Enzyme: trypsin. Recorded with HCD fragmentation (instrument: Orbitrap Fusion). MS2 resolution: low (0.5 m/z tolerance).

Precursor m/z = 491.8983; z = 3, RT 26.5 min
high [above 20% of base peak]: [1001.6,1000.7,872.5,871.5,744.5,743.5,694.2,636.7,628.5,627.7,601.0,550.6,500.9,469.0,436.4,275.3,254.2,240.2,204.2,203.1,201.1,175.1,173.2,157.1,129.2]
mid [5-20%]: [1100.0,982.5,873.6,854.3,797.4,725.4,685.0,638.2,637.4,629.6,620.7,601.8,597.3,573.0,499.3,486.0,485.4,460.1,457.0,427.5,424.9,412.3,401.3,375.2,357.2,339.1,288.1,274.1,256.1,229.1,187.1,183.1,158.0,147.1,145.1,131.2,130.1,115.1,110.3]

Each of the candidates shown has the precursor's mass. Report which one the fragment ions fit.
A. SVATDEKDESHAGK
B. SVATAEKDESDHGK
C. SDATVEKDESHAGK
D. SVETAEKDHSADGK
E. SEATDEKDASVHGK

Answer: C
b and y ions matched in the spectrum: 13 for A, 5 for B, 18 for C, 5 for D and 7 for E.

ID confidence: confident
Peak annotations:
m/z 636.7: y12 2+
m/z 601.0: y11 2+
m/z 203.1: b2
m/z 175.1: a2
m/z 1000.7: y9
m/z 743.5: y7
m/z 500.9: y9 2+
m/z 129.2: y1-H2O
m/z 694.2: y13 2+
m/z 550.6: y10 2+
m/z 871.5: y8
m/z 872.5: y8 13C
m/z 436.4: y8 2+
m/z 275.3: y3
m/z 1001.6: y9 13C
m/z 744.5: y7 13C
m/z 499.3: y5
m/z 412.3: y4
m/z 274.1: b3
m/z 486.0: p-H2O 3+
m/z 357.2: b4-H2O or b7-H2O 2+
m/z 147.1: y1
m/z 110.3: Imm-H
m/z 375.2: b4
m/z 187.1: y2-NH3
m/z 256.1: b3-H2O